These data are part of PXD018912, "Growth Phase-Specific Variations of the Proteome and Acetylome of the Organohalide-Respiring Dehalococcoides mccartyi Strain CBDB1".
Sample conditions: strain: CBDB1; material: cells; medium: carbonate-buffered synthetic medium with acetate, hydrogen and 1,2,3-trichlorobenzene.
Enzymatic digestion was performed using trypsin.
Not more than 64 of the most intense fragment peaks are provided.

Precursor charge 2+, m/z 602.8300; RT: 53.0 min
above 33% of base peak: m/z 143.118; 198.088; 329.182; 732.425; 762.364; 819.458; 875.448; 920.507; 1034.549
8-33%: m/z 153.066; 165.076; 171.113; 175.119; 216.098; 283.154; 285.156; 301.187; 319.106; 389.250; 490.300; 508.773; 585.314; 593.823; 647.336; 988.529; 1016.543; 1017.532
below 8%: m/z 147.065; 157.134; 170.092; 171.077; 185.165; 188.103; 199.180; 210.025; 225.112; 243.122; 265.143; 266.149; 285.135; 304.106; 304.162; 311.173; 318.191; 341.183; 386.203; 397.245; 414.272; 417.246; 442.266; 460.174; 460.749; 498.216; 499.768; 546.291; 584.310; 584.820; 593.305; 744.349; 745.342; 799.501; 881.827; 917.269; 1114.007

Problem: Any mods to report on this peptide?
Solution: No modifications to list.

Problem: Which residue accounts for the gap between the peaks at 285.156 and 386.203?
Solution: Gap of 101.047 observed, consistent with residue mass 101.048 for threonine (T).

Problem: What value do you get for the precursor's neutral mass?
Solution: Computed: 1203.645 Da. Method: (m/z − 1.00728) × 2.

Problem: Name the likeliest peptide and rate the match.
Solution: GINTSELTTIR
Match confidence: 99%
Alternative assignments: nothing close

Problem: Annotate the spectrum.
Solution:
mz,ion
175.119,y1
389.250,y3
490.300,y4
732.425,y6
819.458,y7
920.507,y8
1034.549,y9
171.113,b2
285.156,b3
386.203,b4
1016.543,y9-H2O
1017.532,y9-NH3
508.773,y9-H2O++
143.118,a2
593.823,precursor-H2O++
Likely also present: GSALIDTELER (2+, m/z 602.31): b3 216.098, y2 304.162, b4 329.182, y3 417.246, b5 442.266, y4 546.291, y5 647.336, y6 762.364, y7 875.448, y8 988.529